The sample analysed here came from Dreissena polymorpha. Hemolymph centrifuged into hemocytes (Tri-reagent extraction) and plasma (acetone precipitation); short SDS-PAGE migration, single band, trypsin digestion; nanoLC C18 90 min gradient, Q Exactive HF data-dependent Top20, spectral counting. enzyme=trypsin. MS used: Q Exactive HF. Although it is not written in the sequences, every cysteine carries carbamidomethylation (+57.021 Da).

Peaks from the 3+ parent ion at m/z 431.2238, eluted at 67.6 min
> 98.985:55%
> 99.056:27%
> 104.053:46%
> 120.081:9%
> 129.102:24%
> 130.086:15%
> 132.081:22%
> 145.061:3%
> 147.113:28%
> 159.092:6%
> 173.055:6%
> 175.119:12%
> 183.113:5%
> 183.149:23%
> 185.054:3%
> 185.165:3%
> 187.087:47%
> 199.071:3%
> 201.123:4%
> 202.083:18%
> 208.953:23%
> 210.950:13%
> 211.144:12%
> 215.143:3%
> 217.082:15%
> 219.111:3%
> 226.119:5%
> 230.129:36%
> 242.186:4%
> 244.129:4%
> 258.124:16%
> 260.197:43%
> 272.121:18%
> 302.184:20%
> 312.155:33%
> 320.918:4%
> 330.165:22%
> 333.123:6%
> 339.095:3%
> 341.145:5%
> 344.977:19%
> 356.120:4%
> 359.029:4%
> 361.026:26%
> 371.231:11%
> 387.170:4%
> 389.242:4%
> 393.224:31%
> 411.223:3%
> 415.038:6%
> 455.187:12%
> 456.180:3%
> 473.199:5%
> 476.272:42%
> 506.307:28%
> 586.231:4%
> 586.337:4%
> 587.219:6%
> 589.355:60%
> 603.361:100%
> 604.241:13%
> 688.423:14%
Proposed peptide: DGVSNMVISEIK (confidence 99%)
Mods: none; Chemical formula: C54H94N14O20S; Intensity explained: 44%; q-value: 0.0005; Source protein: Uncharacterized protein (DPMN_108189, A0A9D4QKP6); Protein positions: 733-744; Taxon: Dreissena polymorpha; Precursor neutral mass: 1290.650 Da; Residues whose order the peaks leave open: D1-G2, S4-N5
Peak assignments:
- 104.053: immonium M
- 129.102: y1-H2O
- 130.086: y1-NH3
- 145.061: a2
- 147.113: y1
- 173.055: b2
- 230.129: y4-NH3²⁺
- 242.186: y2-H2O
- 244.129: a3
- 260.197: y2
- 272.121: b3
- 312.155: int(ISE-H2O)
- 330.165: int(ISE)
- 333.123: int(SNM)
- 341.145: b4-H2O
- 371.231: y3-H2O
- 389.242: y3
- 455.187: b5-H2O
- 473.199: b5
- 476.272: y4
- 586.231: b6-H2O
- 589.355: y5
- 604.241: b6
- 688.423: y6